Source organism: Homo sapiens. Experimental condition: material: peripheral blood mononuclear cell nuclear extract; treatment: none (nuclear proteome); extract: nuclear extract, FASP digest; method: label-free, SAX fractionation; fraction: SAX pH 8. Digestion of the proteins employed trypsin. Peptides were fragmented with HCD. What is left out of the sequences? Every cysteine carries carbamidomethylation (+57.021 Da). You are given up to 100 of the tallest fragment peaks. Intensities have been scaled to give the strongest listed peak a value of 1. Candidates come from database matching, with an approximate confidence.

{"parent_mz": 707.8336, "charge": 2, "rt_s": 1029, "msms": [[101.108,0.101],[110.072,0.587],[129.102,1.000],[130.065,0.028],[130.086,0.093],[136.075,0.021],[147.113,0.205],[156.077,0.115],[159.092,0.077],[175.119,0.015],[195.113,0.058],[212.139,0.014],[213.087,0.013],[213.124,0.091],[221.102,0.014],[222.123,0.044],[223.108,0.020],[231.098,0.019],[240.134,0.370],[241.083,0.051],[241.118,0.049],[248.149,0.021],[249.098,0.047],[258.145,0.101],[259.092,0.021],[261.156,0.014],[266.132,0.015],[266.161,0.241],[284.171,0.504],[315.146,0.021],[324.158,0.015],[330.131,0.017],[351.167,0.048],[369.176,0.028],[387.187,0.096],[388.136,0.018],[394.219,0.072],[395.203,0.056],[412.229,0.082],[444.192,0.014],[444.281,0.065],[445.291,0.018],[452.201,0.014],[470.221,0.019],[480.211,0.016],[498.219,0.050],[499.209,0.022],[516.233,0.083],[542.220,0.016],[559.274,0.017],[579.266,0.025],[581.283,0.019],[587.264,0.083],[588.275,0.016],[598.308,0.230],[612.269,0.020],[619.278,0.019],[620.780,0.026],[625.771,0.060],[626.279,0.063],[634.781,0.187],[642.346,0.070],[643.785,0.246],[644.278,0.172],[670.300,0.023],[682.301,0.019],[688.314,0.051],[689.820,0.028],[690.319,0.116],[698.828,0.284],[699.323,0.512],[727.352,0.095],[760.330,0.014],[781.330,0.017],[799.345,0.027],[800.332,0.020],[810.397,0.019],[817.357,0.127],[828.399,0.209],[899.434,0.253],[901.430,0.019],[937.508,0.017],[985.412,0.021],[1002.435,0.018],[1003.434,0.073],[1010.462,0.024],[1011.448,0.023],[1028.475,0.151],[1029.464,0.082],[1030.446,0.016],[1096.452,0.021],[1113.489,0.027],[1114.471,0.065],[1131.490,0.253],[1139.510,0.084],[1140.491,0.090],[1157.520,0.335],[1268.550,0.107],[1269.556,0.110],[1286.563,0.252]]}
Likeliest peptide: KEEEATEWQHK
Match probability: 0.99
Other contenders: none in contention
Mods: none | Theoretical neutral mass: 1413.6525 Da | Error: +0.1 ppm | Neutral mass: 1413.653 Da | Order not fixed by the main ion series: none
Peak identities:
101.108	a1
110.072	Imm-H
129.102	y1-H2O
130.086	y1-NH3
147.113	y1
159.092	Imm-W
213.087	int. TE-H2O
231.098	int. TE
240.134	b2-H2O
241.083	int. EE-H2O
241.118	b2-NH3
258.145	b2
259.092	int. EE
266.161	y2-H2O
284.171	y2
315.146	int. WQ
330.131	int. EEA
369.176	b3-H2O
387.187	b3
388.136	int. EEE
394.219	y3-H2O
395.203	y3-NH3
412.229	y3
452.201	int. WQH
498.219	b4-H2O
516.233	b4
559.274	a5
579.266	y9^2
581.283	y4-NH3
587.264	b5
598.308	y4
625.771	b10-H2O^2
634.781	b10^2
643.785	y10^2
670.300	b6-H2O
688.314	b6
698.828	prec-H2O^2
699.323	prec-NH3^2
727.352	y5
799.345	b7-H2O
800.332	b7-NH3
817.357	b7
828.399	y6
899.434	y7
1003.434	b8
1010.462	y8-H2O
1011.448	y8-NH3
1028.475	y8
1113.489	b9-H2O
1114.471	b9-NH3
1131.490	b9
1139.510	y9-H2O
1140.491	y9-NH3
1157.520	y9
1268.550	b10
1269.556	b10 iso1
1286.563	y10